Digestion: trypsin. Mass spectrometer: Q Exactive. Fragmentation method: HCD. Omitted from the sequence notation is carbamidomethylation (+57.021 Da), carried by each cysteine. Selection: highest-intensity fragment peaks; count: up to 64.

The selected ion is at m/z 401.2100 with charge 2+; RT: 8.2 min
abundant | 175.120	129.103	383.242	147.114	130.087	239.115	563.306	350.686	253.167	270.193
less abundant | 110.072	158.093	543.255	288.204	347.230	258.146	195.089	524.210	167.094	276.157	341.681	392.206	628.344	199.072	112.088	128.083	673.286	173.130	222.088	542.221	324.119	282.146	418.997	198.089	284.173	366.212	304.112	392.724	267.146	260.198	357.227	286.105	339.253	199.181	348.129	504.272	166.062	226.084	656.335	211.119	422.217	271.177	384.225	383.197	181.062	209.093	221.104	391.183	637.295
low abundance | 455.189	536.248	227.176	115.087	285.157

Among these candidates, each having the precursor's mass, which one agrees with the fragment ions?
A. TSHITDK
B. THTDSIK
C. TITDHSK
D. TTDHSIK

THTDSIK, listed as B. b and y ions matched: 2 for A, 8 for B, 2 for C and 6 for D.

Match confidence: 99%
Peak labels: {"Imm-H": 110.072, "y1-H2O": 129.103, "y1-NH3": 130.087, "y1": 147.114, "a2": 211.119, "b2-H2O": 221.104, "b2": 239.115, "y2": 260.198, "y6-H2O 2+": 341.681, "y3": 347.230, "y6 2+": 350.686, "parent-H2O 2+": 392.206, "b4": 455.189, "b5-H2O": 524.210, "b5": 542.221, "y5": 563.306, "b6-H2O": 637.295}